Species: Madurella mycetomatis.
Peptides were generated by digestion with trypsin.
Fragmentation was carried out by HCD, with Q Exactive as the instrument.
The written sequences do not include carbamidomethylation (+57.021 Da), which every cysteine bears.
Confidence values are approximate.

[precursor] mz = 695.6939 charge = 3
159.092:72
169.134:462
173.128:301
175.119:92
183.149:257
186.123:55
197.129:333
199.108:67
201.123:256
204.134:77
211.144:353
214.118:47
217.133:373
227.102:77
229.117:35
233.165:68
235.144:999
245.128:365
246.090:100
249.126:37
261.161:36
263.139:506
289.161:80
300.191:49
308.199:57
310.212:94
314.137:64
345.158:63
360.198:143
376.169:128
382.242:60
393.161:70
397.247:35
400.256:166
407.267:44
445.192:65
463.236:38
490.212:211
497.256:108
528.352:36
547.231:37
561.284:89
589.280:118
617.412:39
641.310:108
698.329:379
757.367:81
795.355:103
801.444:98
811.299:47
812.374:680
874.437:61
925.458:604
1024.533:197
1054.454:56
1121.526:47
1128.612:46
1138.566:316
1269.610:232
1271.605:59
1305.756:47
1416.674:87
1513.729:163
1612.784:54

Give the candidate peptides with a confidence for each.
YVLPVPFMNVLNGGSHAGGR
Reliability: 0.99

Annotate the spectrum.
175.119 -> y1 +R, 289.161 -> y3 +GG, 360.198 -> y4 +A, 497.256 -> y5 +H, 641.310 -> y7 +GS, 698.329 -> y8 +G, 812.374 -> y9 +N, 925.458 -> y10 +L, 463.236 -> y10++, 1024.533 -> y11 +V, 1138.566 -> y12 +N, 1269.610 -> y13 +M, 1416.674 -> y14 +F, 1513.729 -> y15 +P, 757.367 -> y15++, 1612.784 -> y16 +V, 263.139 -> b2 +YV, 795.355 -> y9-NH3, 245.128 -> b2-H2O, 235.144 -> a2, 169.134 -> internal-PV-CO, 183.149 -> internal-LP-CO, 186.123 -> internal-NV-CO, 197.129 -> internal-PV, 211.144 -> internal-LP, 214.118 -> internal-NV, 246.090 -> internal-MN, 310.212 -> internal-VLP, 345.158 -> internal-MNV, 376.169 -> internal-PFM, 393.161 -> internal-FMN, 407.267 -> internal-LPVP, 490.212 -> internal-PFMN, 589.280 -> internal-PFMNV

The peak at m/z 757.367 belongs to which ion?
m/z 757.367 is identified as y15++, representing the last 15 residues (PFMNVLNGGSHAGGR), charge 2+.

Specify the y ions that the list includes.
y1, y3, y4, y5, y7, y8, y9, y10, y11, y12, y13, y14, y15 and y16.